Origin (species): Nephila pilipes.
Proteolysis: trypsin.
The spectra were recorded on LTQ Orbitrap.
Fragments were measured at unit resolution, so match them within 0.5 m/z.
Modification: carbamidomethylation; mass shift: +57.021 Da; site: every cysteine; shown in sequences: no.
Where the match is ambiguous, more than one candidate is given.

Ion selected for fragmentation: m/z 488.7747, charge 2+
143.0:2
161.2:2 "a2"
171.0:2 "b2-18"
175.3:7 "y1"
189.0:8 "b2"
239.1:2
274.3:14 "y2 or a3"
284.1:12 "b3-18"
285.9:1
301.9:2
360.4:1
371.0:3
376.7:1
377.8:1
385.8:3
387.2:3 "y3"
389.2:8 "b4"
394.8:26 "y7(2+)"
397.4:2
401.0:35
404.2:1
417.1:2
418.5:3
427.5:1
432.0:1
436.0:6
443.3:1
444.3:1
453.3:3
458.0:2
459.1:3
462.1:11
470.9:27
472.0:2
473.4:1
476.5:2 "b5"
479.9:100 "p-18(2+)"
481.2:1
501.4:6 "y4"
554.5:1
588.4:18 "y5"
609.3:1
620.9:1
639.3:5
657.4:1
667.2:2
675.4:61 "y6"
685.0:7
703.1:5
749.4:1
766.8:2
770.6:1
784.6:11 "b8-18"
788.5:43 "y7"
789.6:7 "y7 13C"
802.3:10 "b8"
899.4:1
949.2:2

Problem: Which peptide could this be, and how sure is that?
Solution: STLSSNLVR [0.99]

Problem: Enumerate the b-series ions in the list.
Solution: b2, b4, b5 and b8.

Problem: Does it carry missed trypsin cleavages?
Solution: None.

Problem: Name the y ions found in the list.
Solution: y1, y3, y4, y5, y6 and y7.

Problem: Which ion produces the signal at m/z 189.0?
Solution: That's b2 at m/z 189.0, in other words the first 2 residues (ST), charge 1+.